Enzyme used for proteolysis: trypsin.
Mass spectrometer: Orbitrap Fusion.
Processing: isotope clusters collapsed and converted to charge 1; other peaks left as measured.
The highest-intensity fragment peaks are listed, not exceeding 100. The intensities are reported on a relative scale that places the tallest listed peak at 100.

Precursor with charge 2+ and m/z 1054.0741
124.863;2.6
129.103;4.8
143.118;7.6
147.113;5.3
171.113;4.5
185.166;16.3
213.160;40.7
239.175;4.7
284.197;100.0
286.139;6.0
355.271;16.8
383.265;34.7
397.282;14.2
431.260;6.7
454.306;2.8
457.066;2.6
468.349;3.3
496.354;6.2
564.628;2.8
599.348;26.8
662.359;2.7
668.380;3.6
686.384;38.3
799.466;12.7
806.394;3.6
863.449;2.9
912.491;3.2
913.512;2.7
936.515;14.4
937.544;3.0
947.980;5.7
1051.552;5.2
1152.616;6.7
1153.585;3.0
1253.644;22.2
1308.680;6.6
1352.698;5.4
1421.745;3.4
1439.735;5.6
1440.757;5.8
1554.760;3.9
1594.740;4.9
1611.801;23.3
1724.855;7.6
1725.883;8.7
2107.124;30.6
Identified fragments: 147.113 y1 +K; 431.260 y4 +GNI; 599.348 y6 +PA; 686.384 y7 +S; 799.466 y8 +I; 936.515 y9 +H; 1051.552 y10 +D; 1152.616 y11 +T; 1253.644 y12 +T; 1352.698 y13 +V; 1439.735 y14 +S; 1554.760 y15 +D; 1611.801 y16 +G; 806.394 y16^2; 1724.855 y17 +L; 912.491 y18^2 +V; 947.980 y19^2 +A; 213.160 b2 +VL; 284.197 b3 +A; 383.265 b4 +V; 496.354 b5 +L; 1308.680 b13; 1421.745 b14 +I; 129.103 y1-H2O; 668.380 y7-H2O; 1594.740 y16-NH3; 937.544 b10-H2O; 185.166 a2; 355.271 a4; 2107.124 p; 143.118 internal-AV-CO; 171.113 internal-AV; 286.139 internal-LGD; 397.282 internal-LAVL
Shortlist:
- VLAVLGDSVTTDHISPAGNIK, 0.99
Chemical formula: C92H155N25O31
Error: +0.7 ppm
Share of listed intensity explained: 92%
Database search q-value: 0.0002
Order not fixed by the main ion series: V1-L2, P16-A17, G18-I20